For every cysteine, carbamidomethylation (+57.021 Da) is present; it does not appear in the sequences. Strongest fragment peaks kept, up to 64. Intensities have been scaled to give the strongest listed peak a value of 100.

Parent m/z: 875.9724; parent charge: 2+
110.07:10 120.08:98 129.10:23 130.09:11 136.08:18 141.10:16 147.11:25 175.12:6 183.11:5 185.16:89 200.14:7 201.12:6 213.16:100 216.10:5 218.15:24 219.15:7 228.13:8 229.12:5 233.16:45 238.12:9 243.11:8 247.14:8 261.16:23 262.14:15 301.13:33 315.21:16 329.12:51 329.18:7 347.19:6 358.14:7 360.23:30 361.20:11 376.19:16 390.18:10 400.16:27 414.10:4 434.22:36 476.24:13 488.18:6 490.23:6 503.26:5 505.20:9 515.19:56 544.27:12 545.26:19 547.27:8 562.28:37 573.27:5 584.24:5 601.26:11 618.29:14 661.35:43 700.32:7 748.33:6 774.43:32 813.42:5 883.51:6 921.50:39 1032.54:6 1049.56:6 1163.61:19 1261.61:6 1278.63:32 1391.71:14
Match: LVFLDNQFLVQSEAK 99%
Mods: none; Theoretical neutral mass: 1749.9301 Da; Observed mass: 1749.930 Da; Residues the ladder does not order: L1-V2
Peak assignments:
Imm-F: 120.08
y1-H2O: 129.10
y1-NH3: 130.09
y1: 147.11
a2: 185.16
y2-H2O: 200.14
y2-NH3: 201.12
b2: 213.16
internal QS: 216.10
y2: 218.15
internal VF-CO: 219.15
internal VQ: 228.13
internal LD: 229.12
internal FL-CO: 233.16
internal NQ: 243.11
internal VF: 247.14
internal FL: 261.16
y3-H2O: 329.18
y3: 347.19
internal DNQ: 358.14
b3: 360.23
internal FLD: 376.19
internal NQF: 390.18
y4: 434.22
internal FLDN: 490.23
internal NQFL: 503.26
internal DNQF: 505.20
y5-H2O: 544.27
y5-NH3: 545.26
y5: 562.28
y6: 661.35
y7: 774.43
b7-NH3: 813.42
y8: 921.50
y9-NH3: 1032.54
y9: 1049.56
y10: 1163.61
y11-NH3: 1261.61
y11: 1278.63
y12: 1391.71

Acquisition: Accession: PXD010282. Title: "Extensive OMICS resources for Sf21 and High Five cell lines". Species in the dataset: Spodoptera frugiperda and Trichoplusia ni. Recorded for this sample: strain: Sf21; material: cells; extract: tryptic peptides, high pH reversed-phase prefractionated; method: MaxQuant Andromeda peak list, HCD FTMS. Digestion enzyme: trypsin. Processing: isotope clusters collapsed and converted to charge 1; other peaks left as measured.